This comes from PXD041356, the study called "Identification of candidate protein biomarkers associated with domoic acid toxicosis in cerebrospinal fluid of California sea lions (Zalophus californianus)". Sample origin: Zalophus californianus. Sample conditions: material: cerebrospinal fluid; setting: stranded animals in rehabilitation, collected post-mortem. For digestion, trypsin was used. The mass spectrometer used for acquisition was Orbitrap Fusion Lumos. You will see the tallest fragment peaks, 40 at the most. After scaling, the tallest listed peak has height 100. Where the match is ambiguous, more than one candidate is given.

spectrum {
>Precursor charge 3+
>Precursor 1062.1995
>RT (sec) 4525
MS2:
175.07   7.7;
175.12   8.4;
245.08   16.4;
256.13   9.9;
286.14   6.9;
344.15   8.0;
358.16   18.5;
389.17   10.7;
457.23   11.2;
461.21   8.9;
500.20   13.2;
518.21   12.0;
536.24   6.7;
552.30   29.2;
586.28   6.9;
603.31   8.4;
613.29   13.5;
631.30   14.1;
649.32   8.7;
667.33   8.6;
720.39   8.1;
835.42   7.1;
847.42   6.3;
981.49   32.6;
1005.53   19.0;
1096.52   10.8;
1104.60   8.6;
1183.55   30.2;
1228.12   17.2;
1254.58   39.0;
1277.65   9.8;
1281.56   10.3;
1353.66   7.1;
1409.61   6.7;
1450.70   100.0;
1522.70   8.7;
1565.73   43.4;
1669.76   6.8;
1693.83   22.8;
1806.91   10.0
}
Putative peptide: SSVDELVGIDYSLLKDPVASDSNLDMVFR (confident)
Modifications: none | Monoisotopic mass: 3183.5646 Da | Share of listed intensity explained: 82% | Backbone bonds with an ion: 17 of 28 | Precursor neutral mass: 3183.577 Da | Residues the ladder does not order: V3-D4, G8-L13, S22-L24, M26-F28
What each peak is: 175.07 b2, 175.12 y1, 245.08 internal DE, 256.13 b3-H2O, 286.14 internal GID, 344.15 internal VDE, 358.16 internal DEL, 389.17 b4, 457.23 internal VDEL, 500.20 b5-H2O, 518.21 b5, 552.30 y4, 613.29 b6-H2O, 631.30 b6, 667.33 y5, 847.42 y15++, 981.49 y8, 1096.52 y9, 1183.55 y10, 1228.12 y22++, 1254.58 y11, 1277.65 y23++, 1353.66 y12, 1450.70 y13, 1565.73 y14, 1693.83 y15, 1806.91 y16